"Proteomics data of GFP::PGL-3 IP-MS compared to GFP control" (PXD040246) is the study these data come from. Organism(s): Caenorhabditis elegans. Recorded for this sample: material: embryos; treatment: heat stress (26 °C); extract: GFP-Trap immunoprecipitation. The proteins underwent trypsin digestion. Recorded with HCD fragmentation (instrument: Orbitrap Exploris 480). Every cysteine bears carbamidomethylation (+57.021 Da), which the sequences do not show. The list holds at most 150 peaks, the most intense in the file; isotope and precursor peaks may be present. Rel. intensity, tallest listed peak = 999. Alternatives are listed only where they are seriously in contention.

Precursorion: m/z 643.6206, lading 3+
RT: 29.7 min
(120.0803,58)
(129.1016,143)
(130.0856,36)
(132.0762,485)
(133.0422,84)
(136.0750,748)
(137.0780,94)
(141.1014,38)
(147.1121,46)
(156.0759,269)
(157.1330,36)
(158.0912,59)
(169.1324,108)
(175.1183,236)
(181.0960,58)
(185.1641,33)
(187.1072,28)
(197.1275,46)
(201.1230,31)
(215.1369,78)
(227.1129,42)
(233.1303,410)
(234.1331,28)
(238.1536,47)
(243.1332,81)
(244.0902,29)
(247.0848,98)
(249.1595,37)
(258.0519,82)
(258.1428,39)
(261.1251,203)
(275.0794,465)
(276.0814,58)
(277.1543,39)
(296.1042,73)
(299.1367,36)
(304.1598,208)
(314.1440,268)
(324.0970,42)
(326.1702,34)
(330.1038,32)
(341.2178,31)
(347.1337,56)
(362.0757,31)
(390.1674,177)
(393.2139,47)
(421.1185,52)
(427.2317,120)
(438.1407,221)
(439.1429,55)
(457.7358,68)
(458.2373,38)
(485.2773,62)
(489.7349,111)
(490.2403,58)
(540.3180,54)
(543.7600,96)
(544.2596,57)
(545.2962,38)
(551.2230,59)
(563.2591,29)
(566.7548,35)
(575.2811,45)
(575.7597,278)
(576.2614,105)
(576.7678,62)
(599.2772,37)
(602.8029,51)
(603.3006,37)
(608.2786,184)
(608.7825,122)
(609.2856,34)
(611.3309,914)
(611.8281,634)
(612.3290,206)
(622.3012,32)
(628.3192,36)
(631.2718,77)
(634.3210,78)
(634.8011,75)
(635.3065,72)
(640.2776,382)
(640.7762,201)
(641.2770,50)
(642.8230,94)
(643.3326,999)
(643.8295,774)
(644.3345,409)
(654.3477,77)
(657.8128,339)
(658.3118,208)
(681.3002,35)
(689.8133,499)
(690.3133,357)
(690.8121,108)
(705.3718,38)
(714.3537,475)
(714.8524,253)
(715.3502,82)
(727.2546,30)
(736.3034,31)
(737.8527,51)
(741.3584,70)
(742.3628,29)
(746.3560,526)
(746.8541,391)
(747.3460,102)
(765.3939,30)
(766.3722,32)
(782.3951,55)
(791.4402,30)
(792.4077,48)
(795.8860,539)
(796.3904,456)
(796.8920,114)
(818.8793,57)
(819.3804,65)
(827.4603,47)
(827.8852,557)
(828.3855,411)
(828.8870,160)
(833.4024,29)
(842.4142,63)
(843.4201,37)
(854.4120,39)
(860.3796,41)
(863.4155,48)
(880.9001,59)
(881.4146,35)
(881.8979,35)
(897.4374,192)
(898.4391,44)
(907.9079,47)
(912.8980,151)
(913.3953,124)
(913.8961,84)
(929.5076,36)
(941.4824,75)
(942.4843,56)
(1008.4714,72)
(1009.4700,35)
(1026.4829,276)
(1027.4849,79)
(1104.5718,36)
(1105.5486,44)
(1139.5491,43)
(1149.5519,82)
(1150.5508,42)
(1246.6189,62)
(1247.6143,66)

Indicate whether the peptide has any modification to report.
Yes, report oxidation on M10.

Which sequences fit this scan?
- NCYLVEGDEM[Oxidation]RLEER (prob. 99%)

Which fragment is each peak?
133.0422 [immonium C(cam)], 136.0750 [immonium Y], 137.0780 [immonium Y isotope], 158.0912 [y1-NH3], 175.1183 [y1], 247.0848 [a2], 258.0519 [b2-NH3], 275.0794 [b2], 276.0814 [b2 isotope], 304.1598 [y2], 421.1185 [b3-NH3], 438.1407 [b3], 439.1429 [b3 isotope], 457.7358 [y7-CH4SO++], 458.2373 [y7-CH4SO++ isotope], 489.7349 [y7++], 490.2403 [y7++ isotope], 543.7600 [y9-CH4SO++], 544.2596 [y9-CH4SO++ isotope], 551.2230 [b4], 566.7548 [y9-H2O++], 575.7597 [y9++], 576.2614 [y9++ isotope], 576.7678 [y9++ 2nd isotope], 608.2786 [y10-CH4SO++], 608.7825 [y10-CH4SO++ isotope], 609.2856 [y10-CH4SO++ 2nd isotope], 631.2718 [y10-H2O++], 640.2776 [y10++], 640.7762 [y10++ isotope], 641.2770 [y10++ 2nd isotope], 657.8128 [y11-CH4SO++], 658.3118 [y11-CH4SO++ isotope], 681.3002 [y11-NH3++], 689.8133 [y11++], 690.3133 [y11++ isotope], 690.8121 [y11++ 2nd isotope], 714.3537 [y12-CH4SO++], 714.8524 [y12-CH4SO++ isotope], 715.3502 [y12-CH4SO++ 2nd isotope], 746.3560 [y12++], 746.8541 [y12++ isotope], 795.8860 [y13-CH4SO++], 796.3904 [y13-CH4SO++ isotope], 796.8920 [y13-CH4SO++ 2nd isotope], 818.8793 [y13-H2O++], 819.3804 [y13-NH3++], 827.8852 [y13++], 828.3855 [y13++ isotope], 828.8870 [y13++ 2nd isotope], 907.9079 [y14++]